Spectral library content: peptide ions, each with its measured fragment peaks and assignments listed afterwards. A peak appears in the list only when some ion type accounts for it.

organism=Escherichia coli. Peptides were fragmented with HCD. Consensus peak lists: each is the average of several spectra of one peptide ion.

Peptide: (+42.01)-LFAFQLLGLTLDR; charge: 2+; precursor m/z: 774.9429
[120.081]=29 [F immonium]
[128.107]=42 [a(1)]
[175.119]=38 [y(1)]
[275.175]=69 [a(2)]
[276.134]=13 [internal FQ]
[285.161]=30 [b(2)-H2O]
[303.170]=68 [b(2)]
[347.173]=9 [internal AFQ]
[356.197]=16 [b(3)-H2O]
[374.207]=81 [b(3)]
[504.280]=24 [y(4)]
[521.274]=15 [b(4)]
[617.360]=10 [y(5)]
[649.333]=21 [b(5)]
[674.382]=100 [y(6)]
[762.416]=26 [b(6)]
[787.465]=79 [y(7)]
[788.478]=30 [y(7) 13C]
[900.553]=54 [y(8)]
[1028.612]=39 [y(9)]
[1175.674]=47 [y(10)]
[1246.717]=50 [y(11)]
Chance of being right: 0.99

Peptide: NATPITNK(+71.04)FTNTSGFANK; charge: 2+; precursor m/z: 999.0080
[147.113]=18 [y(1)]
[158.093]=26 [a(2)]
[169.061]=20 [b(2)-NH3]
[183.149]=28 [internal PI-CO]
[186.088]=100 [b(2)]
[211.145]=15 [internal PI]
[244.130]=16 [y(2)-NH3]
[261.156]=51 [y(2)]
[269.124]=19 [b(3)-H2O]
[270.110]=15 [b(3)-NH3]
[287.135]=55 [b(3)]
[332.193]=79 [y(3)]
[479.265]=18 [y(4)]
[536.283]=21 [y(5)]
[623.316]=20 [y(6)]
[750.872]=18 [y(13)++]
[838.408]=20 [y(8)]
[906.472]=30 [y(16)++]
[939.452]=33 [y(9)]
[989.999]=29 [prec-H2O++]
[1086.526]=43 [y(10)]
Chance of being right: 0.99